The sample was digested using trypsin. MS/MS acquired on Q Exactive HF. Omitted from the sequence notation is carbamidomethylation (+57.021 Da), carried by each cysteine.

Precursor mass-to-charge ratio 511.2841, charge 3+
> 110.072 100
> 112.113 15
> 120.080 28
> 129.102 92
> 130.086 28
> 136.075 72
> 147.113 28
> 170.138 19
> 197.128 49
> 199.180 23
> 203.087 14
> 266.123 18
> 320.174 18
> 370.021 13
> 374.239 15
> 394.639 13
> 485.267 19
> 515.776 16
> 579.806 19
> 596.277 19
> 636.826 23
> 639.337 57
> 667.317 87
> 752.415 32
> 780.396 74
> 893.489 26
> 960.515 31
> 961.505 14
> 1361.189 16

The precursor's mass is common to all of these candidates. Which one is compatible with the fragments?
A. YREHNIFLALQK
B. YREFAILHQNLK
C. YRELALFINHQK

Option: B; peptide: YREFAILHQNLK. How many b and y ions does each candidate match? 2 for A, 10 for B and 3 for C.

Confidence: 99%
Fragment matches:
110.072: H immonium
120.080: F immonium
129.102: y1-H2O
130.086: y1-NH3
136.075: Y immonium
147.113: y1
266.123: internal HQ
320.174: b2
374.239: y3
485.267: y4-NH3
515.776: b8++
579.806: b9++
596.277: b4
636.826: b10++
667.317: b5
780.396: b6
893.489: b7